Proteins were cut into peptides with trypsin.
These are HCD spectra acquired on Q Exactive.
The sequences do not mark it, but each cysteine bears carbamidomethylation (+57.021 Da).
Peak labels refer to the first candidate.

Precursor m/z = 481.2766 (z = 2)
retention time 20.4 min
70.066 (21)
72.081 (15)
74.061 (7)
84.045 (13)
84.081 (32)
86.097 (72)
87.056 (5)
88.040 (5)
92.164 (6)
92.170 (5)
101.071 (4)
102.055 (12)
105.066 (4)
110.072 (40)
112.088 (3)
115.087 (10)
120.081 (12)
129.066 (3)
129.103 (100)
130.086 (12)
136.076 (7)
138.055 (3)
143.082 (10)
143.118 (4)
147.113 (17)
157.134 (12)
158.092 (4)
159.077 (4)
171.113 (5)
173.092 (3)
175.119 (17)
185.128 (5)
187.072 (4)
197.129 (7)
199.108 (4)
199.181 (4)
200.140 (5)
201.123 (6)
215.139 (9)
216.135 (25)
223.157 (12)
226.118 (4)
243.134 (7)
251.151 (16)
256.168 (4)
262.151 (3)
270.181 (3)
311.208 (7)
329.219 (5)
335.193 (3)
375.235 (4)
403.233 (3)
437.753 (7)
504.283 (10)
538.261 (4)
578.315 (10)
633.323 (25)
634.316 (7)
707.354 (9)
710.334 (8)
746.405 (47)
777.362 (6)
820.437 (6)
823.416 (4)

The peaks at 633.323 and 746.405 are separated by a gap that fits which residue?
The separation is 113.082, consistent with leucine or isoleucine (L/I) at residue mass 113.084.

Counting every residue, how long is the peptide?
Residues: 8.

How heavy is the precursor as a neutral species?
By the relation M = (m/z − 1.00728) × 2, M is 960.539 Da.

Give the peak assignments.
- 175.119: y1 +R
- 262.151: y2 +S
- 375.235: y3 +L
- 504.283: y4 +E
- 633.323: y5 +E
- 746.405: y6 +L
- 437.753: y7^2 +K
- 216.135: b2 +SK
- 329.219: b3 +L
- 158.092: y1-NH3
- 199.108: b2-NH3
- 311.208: b3-H2O
- 84.045: imm(E-H2O)
- 84.081: imm(K-NH3)
- 86.097: imm(L/I)
- 102.055: imm(E)
- 112.088: imm(R-NH3)

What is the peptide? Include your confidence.
SKLEELSR
Est. probability: 90%
Likely interfering peptide: AALESGVSTK (2+, m/z 481.76): b2 143.082, y1 147.113, b3 256.168, y3 335.193, y6 578.315, y7 707.354